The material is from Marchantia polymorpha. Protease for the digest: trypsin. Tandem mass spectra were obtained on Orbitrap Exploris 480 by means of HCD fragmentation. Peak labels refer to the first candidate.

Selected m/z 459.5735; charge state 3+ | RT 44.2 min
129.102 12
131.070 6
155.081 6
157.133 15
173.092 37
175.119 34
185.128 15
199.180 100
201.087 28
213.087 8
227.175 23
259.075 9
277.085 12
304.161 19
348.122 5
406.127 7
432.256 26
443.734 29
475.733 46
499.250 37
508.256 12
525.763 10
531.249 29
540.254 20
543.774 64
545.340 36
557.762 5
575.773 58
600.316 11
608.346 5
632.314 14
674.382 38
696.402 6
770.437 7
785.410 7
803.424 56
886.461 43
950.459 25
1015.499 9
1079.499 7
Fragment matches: 199.180 [a2], 543.774 [y9-CH4SO++], 575.773 [y9++], 803.424 [y6], 475.733 [y7++], 886.461 [y7-CH4SO], 674.382 [y5], 173.092 [int. AE-CO], 545.340 [y4], 175.119 [y1], 443.734 [y7-CH4SO++], 531.249 [y8-H2O++], 201.087 [int. AE], 432.256 [y3], 950.459 [y7], 227.175 [b2], 540.254 [y8++], 304.161 [y2], 185.128 [int. LA], 157.133 [int. LA-CO], 632.314 [y10++], 277.085 [int. EM[Oxidation]], 508.256 [y8-CH4SO++], 600.316 [y10-CH4SO++], 259.075 [int. EM[Oxidation]-H2O], 1015.499 [y8-CH4SO], 785.410 [y6-H2O], 1079.499 [y8], 406.127 [int. EM[Oxidation]E], 348.122 [int. AEM[Oxidation]]
Peptide candidates:
  LLAEM[Oxidation]EELKER: 0.99
Matched intensity: 89%
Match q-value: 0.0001
Protein: Putative rRNA methyltransferase (AXG93_1774s1070, A0A176W1Q6)
Residues: 378-388
Observed mass: 1375.699 Da